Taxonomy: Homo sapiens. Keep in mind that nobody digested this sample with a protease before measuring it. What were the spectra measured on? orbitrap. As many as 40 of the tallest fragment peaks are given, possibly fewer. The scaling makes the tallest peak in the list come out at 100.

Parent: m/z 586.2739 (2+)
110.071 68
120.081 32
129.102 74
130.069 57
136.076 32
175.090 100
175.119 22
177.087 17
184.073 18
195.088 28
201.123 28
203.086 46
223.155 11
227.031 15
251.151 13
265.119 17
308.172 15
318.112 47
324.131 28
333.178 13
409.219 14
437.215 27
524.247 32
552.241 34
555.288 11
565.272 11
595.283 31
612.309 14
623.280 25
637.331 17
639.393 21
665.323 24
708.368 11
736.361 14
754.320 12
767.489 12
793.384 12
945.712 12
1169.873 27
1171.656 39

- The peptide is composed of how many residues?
  Its length is 11 residues.

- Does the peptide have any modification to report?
  No, none.

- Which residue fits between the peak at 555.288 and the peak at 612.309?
  The two peaks differ by 57.021; this matches glycine (G), residue mass 57.021.

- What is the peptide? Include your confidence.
  MADLEGHLQSA
Match confidence: 0.99

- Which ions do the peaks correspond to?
  imm H = 110.071 | a2+ = 175.090 | y2+ = 177.087 | b2+ = 203.086 | internal-GHL = 308.172 | b3+ = 318.112 | internal-EGH = 324.131 | internal-LEGH = 437.215 | y5+ = 555.288 | y6-NH3+ = 595.283 | y6+ = 612.309 | b7+ = 754.320

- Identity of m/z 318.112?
  The peak at m/z 318.112 is assigned to b3+, which represents the first 3 residues (MAD), charge 1+.

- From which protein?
  Golgin subfamily A member 3 (GOLGA3, Q08378), residues 915 to 925.